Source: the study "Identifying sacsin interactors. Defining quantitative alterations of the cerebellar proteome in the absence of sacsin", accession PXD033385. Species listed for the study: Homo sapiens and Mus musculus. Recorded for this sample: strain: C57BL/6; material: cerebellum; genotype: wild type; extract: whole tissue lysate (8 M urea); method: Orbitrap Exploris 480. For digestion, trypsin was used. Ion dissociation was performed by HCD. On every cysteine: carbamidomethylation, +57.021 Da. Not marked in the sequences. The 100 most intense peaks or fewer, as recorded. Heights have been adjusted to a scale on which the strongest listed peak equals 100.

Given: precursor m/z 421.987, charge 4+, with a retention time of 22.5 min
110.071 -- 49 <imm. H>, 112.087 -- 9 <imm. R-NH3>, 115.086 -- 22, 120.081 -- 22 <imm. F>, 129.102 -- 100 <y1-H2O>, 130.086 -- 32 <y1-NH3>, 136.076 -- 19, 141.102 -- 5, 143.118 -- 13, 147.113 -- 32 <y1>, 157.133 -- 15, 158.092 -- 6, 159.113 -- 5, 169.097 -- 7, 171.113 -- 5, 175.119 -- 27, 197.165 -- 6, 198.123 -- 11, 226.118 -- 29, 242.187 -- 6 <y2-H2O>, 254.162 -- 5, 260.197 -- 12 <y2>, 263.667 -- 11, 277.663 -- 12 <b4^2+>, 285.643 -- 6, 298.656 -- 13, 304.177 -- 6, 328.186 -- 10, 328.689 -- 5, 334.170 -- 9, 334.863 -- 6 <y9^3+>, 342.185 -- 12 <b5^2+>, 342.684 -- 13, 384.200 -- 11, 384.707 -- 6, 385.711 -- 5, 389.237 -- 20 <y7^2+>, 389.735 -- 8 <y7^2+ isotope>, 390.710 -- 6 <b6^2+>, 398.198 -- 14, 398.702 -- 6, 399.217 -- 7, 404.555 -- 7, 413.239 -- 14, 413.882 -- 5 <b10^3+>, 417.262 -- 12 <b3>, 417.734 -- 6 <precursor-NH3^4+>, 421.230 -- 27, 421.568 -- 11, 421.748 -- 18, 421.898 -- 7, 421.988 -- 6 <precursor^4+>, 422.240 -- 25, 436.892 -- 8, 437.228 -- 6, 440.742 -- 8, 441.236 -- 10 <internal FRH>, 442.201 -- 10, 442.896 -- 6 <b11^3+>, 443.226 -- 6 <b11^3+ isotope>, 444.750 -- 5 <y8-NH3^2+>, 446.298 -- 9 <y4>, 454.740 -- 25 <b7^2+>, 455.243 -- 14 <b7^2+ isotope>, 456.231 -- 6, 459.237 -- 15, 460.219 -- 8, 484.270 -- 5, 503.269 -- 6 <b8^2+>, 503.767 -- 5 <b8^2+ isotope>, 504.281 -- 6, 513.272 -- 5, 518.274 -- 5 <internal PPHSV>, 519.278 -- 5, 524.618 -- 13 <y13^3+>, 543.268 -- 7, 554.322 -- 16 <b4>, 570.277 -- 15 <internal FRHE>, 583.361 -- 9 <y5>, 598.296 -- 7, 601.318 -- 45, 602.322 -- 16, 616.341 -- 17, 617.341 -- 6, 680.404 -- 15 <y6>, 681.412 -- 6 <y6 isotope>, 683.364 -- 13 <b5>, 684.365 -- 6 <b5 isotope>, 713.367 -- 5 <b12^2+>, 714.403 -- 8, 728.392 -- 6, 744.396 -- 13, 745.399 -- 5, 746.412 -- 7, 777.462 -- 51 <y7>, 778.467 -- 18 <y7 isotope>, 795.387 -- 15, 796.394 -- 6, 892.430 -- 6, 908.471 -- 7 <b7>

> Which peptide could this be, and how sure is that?
IFRHEPQPPHSVLK [firm, 99%]

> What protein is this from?
NCK-interacting protein with SH3 domain (Nckipsd, Q9ESJ4, Mus musculus), residues 595 to 608.